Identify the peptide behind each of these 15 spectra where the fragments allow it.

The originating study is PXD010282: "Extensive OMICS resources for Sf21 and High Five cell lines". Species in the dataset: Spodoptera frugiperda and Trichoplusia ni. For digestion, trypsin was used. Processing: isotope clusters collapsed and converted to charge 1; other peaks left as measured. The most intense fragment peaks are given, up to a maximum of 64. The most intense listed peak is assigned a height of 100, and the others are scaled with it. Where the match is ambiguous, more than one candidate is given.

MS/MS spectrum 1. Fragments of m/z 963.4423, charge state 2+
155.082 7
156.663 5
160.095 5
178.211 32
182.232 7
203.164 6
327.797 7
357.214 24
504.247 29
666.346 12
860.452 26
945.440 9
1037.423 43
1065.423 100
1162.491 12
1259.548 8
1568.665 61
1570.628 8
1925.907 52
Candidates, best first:
1. RYPDGNC(cam)MAPPPPDPGLA isolated at M+1 0.60
Annotated peaks:
155.082	int PG
357.214	y_4
504.247	int PPPPD
666.346	y_7
860.452	y_9
1037.423	a_9
1065.423	b_9
1568.665	b_14

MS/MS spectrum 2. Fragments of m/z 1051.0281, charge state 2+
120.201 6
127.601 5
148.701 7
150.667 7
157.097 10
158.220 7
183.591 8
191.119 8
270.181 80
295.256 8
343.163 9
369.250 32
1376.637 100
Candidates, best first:
1. (carb)-ILVENLPSTYLFDYQDK 0.40
Annotated peaks:
157.097	b_1
270.181	b_2
343.163	int VEN
369.250	b_3
1376.637	y_11

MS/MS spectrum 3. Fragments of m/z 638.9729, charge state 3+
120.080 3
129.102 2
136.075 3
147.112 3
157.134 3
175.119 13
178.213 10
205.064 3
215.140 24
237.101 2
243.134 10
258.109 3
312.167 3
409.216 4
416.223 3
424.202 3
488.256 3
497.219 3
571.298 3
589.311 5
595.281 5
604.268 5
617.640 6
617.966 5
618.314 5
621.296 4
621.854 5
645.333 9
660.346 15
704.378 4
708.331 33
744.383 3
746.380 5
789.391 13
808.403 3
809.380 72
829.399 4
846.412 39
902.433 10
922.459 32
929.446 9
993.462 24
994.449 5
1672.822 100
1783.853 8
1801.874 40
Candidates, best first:
1. RYPATAEGM(ox)ITSW(diox)VER 0.85
Monoisotopic mass: 1913.8942 Da
Protein match: Dipeptidyl peptidase 3 (LOC113495042, A0A7E5VMK3)
Location: 726-741
Annotated peaks:
136.075	Y immonium
175.119	y_1
205.064	int GM(ox)
215.140	int IT
258.109	int AEG
488.256	b_4
497.219	b_9^2
571.298	b_5-H2O
589.311	b_5
595.281	b_11-H2O^2
604.268	y_4-NH3
617.640	precursor-CH4SO^3
621.296	y_4
660.346	b_6
708.331	y_5
789.391	b_7
809.380	y_6
829.399	b_8-NH3
846.412	b_8
922.459	y_7
929.446	b_9-CH4SO
993.462	b_9

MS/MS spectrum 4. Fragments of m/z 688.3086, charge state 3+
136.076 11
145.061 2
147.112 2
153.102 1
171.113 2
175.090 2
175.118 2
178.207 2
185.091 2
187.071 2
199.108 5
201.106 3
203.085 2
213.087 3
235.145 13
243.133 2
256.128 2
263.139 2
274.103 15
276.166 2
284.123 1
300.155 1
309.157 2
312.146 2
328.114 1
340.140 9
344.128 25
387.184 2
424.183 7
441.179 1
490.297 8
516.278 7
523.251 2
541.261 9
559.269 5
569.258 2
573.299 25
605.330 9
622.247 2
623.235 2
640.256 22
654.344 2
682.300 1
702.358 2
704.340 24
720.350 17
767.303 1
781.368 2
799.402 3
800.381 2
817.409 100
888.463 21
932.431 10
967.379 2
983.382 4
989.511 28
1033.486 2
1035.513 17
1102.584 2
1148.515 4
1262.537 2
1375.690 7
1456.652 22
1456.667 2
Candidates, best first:
1. VYPMDPPNDTDPDDTITR isolated at M+1 0.99
Monoisotopic mass: 2060.8997 Da
Protein match: Tropomodulin-1 isoform X1 (LOC113500422, A0A7E5W8N8)
Location: 225-242
Annotated peaks:
136.076	Y immonium
175.118	y_1
185.091	int DP-CO
213.087	int DP
235.145	a_2
263.139	b_2
276.166	y_2
309.157	int PPN
328.114	int DPD
344.128	int PMD
424.183	int DPPN
441.179	int PMDP
490.297	y_4
605.330	y_5
640.256	int PPNDTD
682.300	precursor-NH3^3
720.350	y_6
799.402	y_7-H2O
800.381	y_7-NH3
817.409	y_7
932.431	y_8
1033.486	y_9
1148.515	y_10
1262.537	y_11
1456.652	y_13

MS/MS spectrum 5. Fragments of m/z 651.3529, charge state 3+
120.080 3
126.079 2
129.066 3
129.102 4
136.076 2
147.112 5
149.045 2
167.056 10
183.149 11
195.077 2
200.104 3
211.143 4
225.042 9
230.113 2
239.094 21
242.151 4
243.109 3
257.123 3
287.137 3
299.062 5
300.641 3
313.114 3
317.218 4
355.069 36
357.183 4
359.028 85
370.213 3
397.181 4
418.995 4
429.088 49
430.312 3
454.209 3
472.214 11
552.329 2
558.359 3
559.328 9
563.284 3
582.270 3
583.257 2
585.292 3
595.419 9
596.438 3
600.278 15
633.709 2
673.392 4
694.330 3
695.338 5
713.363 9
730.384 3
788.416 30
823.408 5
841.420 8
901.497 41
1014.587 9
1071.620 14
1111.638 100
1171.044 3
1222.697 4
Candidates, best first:
1. AGGSAGAQLQPLLDN(deam)QIGLK 0.98
Monoisotopic mass: 1951.0375 Da
Annotated peaks:
129.066	b_2
129.102	y_1-H2O
147.112	y_1
183.149	int PL-CO
200.104	int AQ
211.143	int PL
242.151	int QL
257.123	int GAQ
287.137	int SAGA
317.218	y_3
454.209	b_7-H2O
472.214	b_7
558.359	y_5
582.270	b_8-H2O
583.257	b_8-NH3
600.278	b_8
673.392	y_6
695.338	b_9-H2O
713.363	b_9
788.416	y_7
823.408	b_10-H2O
841.420	b_10
901.497	y_8
1014.587	y_9
1111.638	y_10

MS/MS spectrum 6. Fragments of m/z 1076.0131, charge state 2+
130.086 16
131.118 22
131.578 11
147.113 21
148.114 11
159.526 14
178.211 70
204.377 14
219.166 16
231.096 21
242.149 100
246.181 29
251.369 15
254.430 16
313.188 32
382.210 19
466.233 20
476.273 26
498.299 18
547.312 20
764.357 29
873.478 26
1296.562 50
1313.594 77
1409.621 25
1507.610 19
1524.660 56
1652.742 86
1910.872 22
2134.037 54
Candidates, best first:
1. LQASVQDLSSFDQYATEVK with a sodium ion in place of a proton (+21.982 Da) (unlocalised) 0.90
Annotated peaks:
130.086	y_1-NH3
147.113	y_1
231.096	int TE
242.149	b_2
246.181	y_2
313.188	b_3
382.210	b_4-H2O
476.273	y_4
547.312	y_5
1296.562	y_11
1313.594	b_12
1524.660	y_13
1652.742	y_14

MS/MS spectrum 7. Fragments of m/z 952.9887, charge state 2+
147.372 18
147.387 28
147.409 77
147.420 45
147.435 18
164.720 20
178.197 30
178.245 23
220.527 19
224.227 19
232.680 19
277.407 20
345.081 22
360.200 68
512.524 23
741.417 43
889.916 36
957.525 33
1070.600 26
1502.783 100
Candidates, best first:
1. DSVTPTYALAALNIN(deam)NAR 0.35
Annotated peaks:
360.200	y_3
957.525	y_9
1070.600	y_10
1502.783	y_14

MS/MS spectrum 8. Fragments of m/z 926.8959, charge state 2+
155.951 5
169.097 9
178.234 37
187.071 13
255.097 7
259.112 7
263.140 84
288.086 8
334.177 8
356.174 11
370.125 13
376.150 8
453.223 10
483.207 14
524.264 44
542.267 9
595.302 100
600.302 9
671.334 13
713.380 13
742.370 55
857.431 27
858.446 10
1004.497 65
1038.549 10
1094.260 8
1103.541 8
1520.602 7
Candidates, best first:
1. GEDGDM(ox)EVFPAFHAAPF 0.90
Monoisotopic mass: 1851.7774 Da
Protein match: 97 kDa heat shock protein isoform X1 (LOC113508321, A0A7E5X348)
Location: 414-430
Annotated peaks:
187.071	b_2
263.140	y_2
334.177	y_3
356.174	int AFH
453.223	int PAFH
524.264	int PAFHA
542.267	y_5
595.302	int PAFHAA
857.431	y_8
1004.497	y_9

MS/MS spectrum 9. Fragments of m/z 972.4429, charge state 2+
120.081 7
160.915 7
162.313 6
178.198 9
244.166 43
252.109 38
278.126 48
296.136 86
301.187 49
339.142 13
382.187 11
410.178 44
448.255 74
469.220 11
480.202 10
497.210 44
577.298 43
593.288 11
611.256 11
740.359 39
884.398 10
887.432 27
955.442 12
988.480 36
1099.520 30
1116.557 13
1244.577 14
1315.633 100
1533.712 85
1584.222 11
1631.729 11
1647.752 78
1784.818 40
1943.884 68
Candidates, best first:
1. SAHNSMAQQTFYEFGPK isolated at M+1 0.99
Monoisotopic mass: 1941.8679 Da
Protein match: Ubiquitin carboxyl-terminal hydrolase (LOC113496165, A0A7E5VS59)
Location: 137-153
Annotated peaks:
120.081	F immonium
244.166	y_2
252.109	int HN
278.126	b_3-H2O
296.136	b_3
301.187	y_3
339.142	int HNS
382.187	a_4
410.178	b_4
448.255	y_4
497.210	b_5
577.298	y_5
740.359	y_6
884.398	y_15-NH3^2
887.432	y_7
988.480	y_8
1099.520	y_9-NH3
1315.633	y_11
1533.712	y_13
1647.752	y_14
1784.818	y_15

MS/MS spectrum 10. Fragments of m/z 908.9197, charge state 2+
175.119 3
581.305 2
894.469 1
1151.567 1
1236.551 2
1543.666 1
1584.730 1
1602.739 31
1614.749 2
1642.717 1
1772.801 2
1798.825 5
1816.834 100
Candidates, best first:
1. VDATQEQELAESYGVR and a sodium ion in place of a proton (+21.982 Da), position not fixed by the fragments 0.40
Annotated peaks:
175.119	y_1
581.305	y_5
894.469	y_8
1151.567	y_10
1236.551	b_11
1543.666	b_14
1584.730	y_14-H2O
1602.739	y_14
1642.717	b_15
1816.834	precursor

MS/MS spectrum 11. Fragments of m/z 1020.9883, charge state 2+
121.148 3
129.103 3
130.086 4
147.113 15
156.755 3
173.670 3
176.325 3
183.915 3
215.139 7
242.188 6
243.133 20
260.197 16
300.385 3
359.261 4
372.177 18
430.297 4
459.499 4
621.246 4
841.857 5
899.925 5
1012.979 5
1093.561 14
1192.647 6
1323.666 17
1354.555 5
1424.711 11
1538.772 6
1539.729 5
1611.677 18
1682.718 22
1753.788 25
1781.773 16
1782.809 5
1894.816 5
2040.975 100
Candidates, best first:
1. IEEMNTMVQQQQEAVIK with a sodium ion in place of a proton (+21.982 Da) (unlocalised) 0.90
Protein match: V-type proton ATPase subunit G (LOC113493730, A0A7E5VH41)
Location: 81-97
Annotated peaks:
129.103	y_1-H2O
130.086	y_1-NH3
147.113	y_1
215.139	a_2
242.188	y_2-H2O
243.133	b_2
260.197	y_2
359.261	y_3
372.177	b_3
430.297	y_4
899.925	y_15^2
1093.561	y_9
1192.647	y_10
1323.666	y_11
1424.711	y_12
1538.772	y_13
1611.677	b_13
1682.718	b_14
1753.788	a_15
1781.773	b_15
2040.975	precursor

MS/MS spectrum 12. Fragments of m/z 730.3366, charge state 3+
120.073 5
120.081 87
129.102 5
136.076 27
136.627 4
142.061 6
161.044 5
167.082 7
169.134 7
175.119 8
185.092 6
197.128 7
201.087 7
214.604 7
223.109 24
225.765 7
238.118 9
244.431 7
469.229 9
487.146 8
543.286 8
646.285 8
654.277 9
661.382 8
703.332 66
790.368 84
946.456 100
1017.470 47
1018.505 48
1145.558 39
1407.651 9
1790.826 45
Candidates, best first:
1. YSFPSAEGGFQAGVSPHMYR isolated at M+1 0.90
Monoisotopic mass: 2186.9844 Da
Protein match: Ubiquitin carboxyl-terminal hydrolase (LOC113501723, A0A7E5WEZ2)
Location: 387-406
Annotated peaks:
120.081	F immonium
136.076	Y immonium
167.082	int PS-H2O
175.119	y_1
185.092	int PS
201.087	int AE
223.109	a_2
469.229	y_3
703.332	y_5
790.368	y_6
946.456	y_8
1145.558	y_10
1790.826	y_17

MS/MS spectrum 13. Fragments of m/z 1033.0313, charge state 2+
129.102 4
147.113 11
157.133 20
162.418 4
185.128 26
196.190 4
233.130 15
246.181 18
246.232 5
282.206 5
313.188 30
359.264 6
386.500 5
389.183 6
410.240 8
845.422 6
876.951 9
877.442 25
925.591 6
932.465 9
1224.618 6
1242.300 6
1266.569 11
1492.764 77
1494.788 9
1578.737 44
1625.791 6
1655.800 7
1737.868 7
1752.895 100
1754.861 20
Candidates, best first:
1. ALQPYPTAITQQEDQLVK with a sodium ion in place of a proton (+21.982 Da) (unlocalised) 0.40
Annotated peaks:
129.102	y_1-H2O
147.113	y_1
157.133	a_2
185.128	b_2
246.181	y_2
313.188	b_3
359.264	y_3
389.183	int QPY
410.240	b_4
876.951	y_15^2
932.465	y_16-NH3^2
1492.764	y_13
1578.737	b_14
1752.895	y_15

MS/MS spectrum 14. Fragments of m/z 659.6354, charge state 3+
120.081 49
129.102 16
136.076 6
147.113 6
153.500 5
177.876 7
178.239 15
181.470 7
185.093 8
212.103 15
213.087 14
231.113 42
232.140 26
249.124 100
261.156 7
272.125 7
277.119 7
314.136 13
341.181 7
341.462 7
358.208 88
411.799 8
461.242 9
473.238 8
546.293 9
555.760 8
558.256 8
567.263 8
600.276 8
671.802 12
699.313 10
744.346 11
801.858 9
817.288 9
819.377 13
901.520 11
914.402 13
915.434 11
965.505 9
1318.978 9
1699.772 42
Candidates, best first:
1. EFPDTLVHSMAM(ox)GADPNK isolated at M+1 0.85
Monoisotopic mass: 1974.8815 Da
Protein match: oligopeptidase A (LOC113498031, A0A7E5VZF6)
Location: 227-244
Annotated peaks:
120.081	F immonium
129.102	y_1-H2O
147.113	y_1
185.093	int PD-CO
212.103	int PN
213.087	int PD
249.124	a_2
261.156	y_2
277.119	b_2
314.136	int PDT
341.181	y_3-NH3
358.208	y_3
473.238	y_4
567.263	y_16^3
744.346	y_14^2
801.858	y_15^2
819.377	y_8
1699.772	y_16

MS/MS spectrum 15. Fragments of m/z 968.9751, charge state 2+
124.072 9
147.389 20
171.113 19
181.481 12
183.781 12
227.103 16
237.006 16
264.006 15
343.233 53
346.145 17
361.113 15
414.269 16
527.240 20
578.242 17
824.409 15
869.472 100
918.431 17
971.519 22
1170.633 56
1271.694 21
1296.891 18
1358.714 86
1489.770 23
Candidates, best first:
1. TPM(ox)TMSTSITPETQAPVK isolated at M+1 0.80
2. TP(ox)MTMSTSITPETQAPVK isolated at M+1 0.05
The fragments leave the site open.
Annotated peaks for the leading candidate:
171.113	a_2
227.103	int PE
343.233	y_3
346.145	b_3
414.269	y_4
578.242	b_5
869.472	y_8
1170.633	y_11
1271.694	y_12
1358.714	y_13
1489.770	y_14